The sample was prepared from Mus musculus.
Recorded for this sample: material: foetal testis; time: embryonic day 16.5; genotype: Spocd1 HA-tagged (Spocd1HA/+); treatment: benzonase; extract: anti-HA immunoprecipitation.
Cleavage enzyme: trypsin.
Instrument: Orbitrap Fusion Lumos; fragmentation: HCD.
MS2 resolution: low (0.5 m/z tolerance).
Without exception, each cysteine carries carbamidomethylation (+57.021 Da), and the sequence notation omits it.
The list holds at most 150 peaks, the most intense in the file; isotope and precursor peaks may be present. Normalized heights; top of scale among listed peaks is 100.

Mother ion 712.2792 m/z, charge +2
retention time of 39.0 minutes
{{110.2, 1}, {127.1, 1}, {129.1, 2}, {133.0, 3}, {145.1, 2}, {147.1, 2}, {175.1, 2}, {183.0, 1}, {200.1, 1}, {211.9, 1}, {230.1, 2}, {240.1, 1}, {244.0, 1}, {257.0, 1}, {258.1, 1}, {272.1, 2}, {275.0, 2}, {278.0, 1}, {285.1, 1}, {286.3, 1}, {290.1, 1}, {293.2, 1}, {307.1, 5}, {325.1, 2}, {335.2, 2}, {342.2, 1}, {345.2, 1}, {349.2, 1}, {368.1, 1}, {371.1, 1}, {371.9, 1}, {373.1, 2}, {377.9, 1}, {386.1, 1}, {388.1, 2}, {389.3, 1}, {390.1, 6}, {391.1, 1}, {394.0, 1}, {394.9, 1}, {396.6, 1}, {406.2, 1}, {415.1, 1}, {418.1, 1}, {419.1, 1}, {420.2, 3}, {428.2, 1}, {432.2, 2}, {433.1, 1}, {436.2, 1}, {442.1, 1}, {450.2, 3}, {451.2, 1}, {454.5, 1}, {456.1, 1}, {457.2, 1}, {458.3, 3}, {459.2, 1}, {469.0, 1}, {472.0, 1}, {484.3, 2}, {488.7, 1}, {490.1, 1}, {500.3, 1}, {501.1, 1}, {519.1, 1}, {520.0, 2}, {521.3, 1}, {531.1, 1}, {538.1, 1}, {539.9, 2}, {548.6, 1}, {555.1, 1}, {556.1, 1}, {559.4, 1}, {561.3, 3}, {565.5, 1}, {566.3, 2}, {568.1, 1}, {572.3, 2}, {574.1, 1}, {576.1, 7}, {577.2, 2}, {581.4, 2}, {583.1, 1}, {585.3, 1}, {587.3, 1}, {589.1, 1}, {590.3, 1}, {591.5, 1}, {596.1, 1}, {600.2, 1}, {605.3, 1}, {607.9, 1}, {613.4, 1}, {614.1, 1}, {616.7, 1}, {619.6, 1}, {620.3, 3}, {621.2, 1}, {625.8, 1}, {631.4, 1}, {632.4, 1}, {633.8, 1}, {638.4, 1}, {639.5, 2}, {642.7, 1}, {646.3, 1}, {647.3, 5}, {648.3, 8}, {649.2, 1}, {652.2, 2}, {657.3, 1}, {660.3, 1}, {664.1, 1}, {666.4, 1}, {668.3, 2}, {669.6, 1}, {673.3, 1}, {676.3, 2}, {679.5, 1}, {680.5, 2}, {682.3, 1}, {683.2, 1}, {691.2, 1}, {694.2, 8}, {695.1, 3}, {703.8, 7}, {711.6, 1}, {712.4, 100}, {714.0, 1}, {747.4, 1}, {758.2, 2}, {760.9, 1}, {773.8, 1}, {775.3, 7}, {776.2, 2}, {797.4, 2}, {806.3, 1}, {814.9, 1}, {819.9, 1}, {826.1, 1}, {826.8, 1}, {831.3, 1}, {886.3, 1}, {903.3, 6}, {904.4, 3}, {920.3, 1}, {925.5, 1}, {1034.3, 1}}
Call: CNDMQQAGSCPR (confident, 99%)
PTMs: only the fixed ones | Elemental formula: C52H86N20O21S3 | Monoisotopic mass: 1422.5439 Da | Error: -0.0 ppm | Share of listed intensity explained: 15% | Bond coverage: 10 of 11 | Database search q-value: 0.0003 | Protein match: RING finger protein unkempt homolog (Unk, Q8BL48) | Location: 299-310
Identified fragments: 133.0 = a1, 175.1 = y1, 257.0 = b2-H2O, 272.1 = y2, 275.0 = b2, 390.1 = b3, 391.1 = b3 isotope, 432.2 = y3, 519.1 = y4, 576.1 = y5, 577.2 = y5 isotope, 647.3 = y6, 775.3 = y7, 776.2 = y7 isotope, 903.3 = y8, 904.4 = y8 isotope, 1034.3 = y9